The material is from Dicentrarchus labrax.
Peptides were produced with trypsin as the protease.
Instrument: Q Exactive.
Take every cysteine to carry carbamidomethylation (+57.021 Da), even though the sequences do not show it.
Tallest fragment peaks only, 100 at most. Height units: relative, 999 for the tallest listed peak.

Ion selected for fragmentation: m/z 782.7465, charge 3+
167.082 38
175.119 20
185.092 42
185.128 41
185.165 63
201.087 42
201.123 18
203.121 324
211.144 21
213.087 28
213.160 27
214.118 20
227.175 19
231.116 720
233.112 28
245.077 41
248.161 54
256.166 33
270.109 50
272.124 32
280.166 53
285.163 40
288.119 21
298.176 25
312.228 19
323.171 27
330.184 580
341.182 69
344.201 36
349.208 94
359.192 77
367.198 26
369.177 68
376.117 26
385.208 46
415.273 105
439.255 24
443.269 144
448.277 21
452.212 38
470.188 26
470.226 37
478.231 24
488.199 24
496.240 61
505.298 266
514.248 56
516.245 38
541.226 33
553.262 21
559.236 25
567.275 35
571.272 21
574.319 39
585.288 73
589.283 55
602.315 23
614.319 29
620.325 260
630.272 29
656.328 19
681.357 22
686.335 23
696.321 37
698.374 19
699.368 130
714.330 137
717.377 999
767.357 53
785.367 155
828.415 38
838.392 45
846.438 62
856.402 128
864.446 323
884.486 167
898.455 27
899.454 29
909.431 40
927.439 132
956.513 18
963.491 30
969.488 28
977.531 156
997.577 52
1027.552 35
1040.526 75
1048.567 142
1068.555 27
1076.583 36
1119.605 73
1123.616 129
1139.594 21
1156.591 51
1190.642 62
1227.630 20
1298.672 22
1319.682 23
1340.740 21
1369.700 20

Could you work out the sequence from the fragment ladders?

The precursor's neutral mass is 2345.218 Da, given m/z 782.7465 and charge 3+.

y series read C-terminus first; origin at water plus a proton (19.018):
y2 248.161: +229.143 = a gap that could be K + T
y3 349.208: +101.047 = T
y4 448.277: +99.069 = V
y5 505.298: +57.021 = G
y6 620.325: +115.027 = maybe D
y7 717.377: +97.052 = P
y8 864.446: +147.069 = F
y9 977.531: +113.085 = L/I
y10 1048.567: +71.036 = A
y11 1119.605: +71.038 = A
y12 1190.642: +71.037 = A
y13 1319.682: +129.040 = E
Step from the final y ion to the whole peptide (MH+): 1026.54 = unidentified residues

The b ladder begins at 1.007 (a proton) and is read from the N-terminus:
b2 231.116: +230.109 = a gap that could be E + T, or M + V
b3 330.184: +99.068 = V
b4 443.269: +113.085 = L/I
b? 956.513: +513.244 = unidentified residues
b? 1027.552: +71.039 = A
b? 1156.591: +129.039 = E
b? 1227.630: +71.039 = A
b? 1298.672: +71.042 = A
b? 1369.700: +71.028 = A

Together the steps give <gap 230.109>VL<gap 513.244>AEAAALFP<gap 115.027>GVT<gap 229.143>, with each open stretch written as its mass. I and L are not distinguished.

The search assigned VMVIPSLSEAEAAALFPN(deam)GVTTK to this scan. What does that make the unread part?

VM accounts for the 230.109 gap (calc. 230.109).
PSLSE accounts for the 513.244 gap (calc. 513.243).
N(deam) accounts for the 115.027 gap (calc. 115.027).
TK accounts for the 229.143 gap (calc. 229.143).
The whole peptide comes to 2345.219 Da, against 2345.218 measured.

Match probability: 99%
Peak assignments:
167.082 internal PS-H2O
185.092 internal PS
185.128 internal AL
185.165 internal VI-CO
201.087 internal EA
201.123 internal SL
203.121 a2
211.144 internal IP
213.087 internal PN(deam)
213.160 internal VI
214.118 internal AAA
231.116 b2
248.161 y2
256.166 internal AAL
270.109 internal PN(deam)G
272.124 internal AEA
280.166 internal IPS-H2O
288.119 internal SEA
298.176 internal IPS
330.184 b3
344.201 internal MVI
349.208 y3
359.192 y7^2+
369.177 internal PN(deam)GV
385.208 internal PSLS
415.273 a4
443.269 b4
448.277 y4
470.226 internal PN(deam)GVT
505.298 y5
514.248 internal PSLSE
571.272 internal PN(deam)GVTT
585.288 internal PSLSEA
602.315 y6-H2O
620.325 y6
699.368 y7-H2O
717.377 y7
846.438 y8-H2O
864.446 y8
956.513 b9
977.531 y9
1027.552 b10
1048.567 y10
1119.605 y11
1156.591 b11
1190.642 y12
1227.630 b12
1298.672 b13
1319.682 y13
1369.700 b14